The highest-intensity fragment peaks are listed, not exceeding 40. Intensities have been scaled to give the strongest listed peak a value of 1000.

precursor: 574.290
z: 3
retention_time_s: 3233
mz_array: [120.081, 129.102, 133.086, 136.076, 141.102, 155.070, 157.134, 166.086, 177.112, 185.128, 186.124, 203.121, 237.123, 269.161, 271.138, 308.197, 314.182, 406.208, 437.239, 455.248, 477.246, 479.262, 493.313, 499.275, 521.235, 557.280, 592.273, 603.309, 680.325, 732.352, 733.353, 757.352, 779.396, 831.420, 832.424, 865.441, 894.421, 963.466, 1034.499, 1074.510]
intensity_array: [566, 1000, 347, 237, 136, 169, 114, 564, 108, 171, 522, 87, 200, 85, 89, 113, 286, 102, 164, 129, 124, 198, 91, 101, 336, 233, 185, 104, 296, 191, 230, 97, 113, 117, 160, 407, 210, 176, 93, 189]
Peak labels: 120.081 immonium F | 133.086 b3-H2O++ | 136.076 immonium Y | 166.086 y1+ | 186.124 b2+ | 237.123 y2+ | 308.197 int. PPI | 437.239 int. PPIE | 477.246 int. YK(gg)A | 479.262 y3+ | 493.313 b5+ | 521.235 int. DYK(gg) | 592.273 int. DYK(gg)A | 757.352 y5+ | 832.424 y14++ | 865.441 b9+
Best hit: GKPPIEGGEVDYK(gg)AF, 99%
Modified residues: a diglycine remnant of ubiquitin on K13
Molecular formula: C78H117N19O25
Monoisotopic mass: 1719.8468 Da
Explained intensity: 49%
Bonds covered: 8 of 14
Measured neutral mass: 1719.848 Da
Specificity: one end was not made by the enzyme

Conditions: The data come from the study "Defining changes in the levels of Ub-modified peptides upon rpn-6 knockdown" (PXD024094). Organism: Caenorhabditis elegans. Study of how proteasome loss changes ubiquitinated peptides in young adult Caenorhabditis elegans. Day-5 adult worms were fed control vector RNAi or rpn-6 RNAi, and diGly-modified peptides were enriched and quantified label-free. Sample details: material: whole worms; genotype: wild type; time: day 5 of adulthood; extract: diGly (K-ε-GG) peptide enrichment; treatment: rpn-6 RNAi. The protease here was trypsin. Mass spectrometer Q Exactive HF, fragmentation HCD.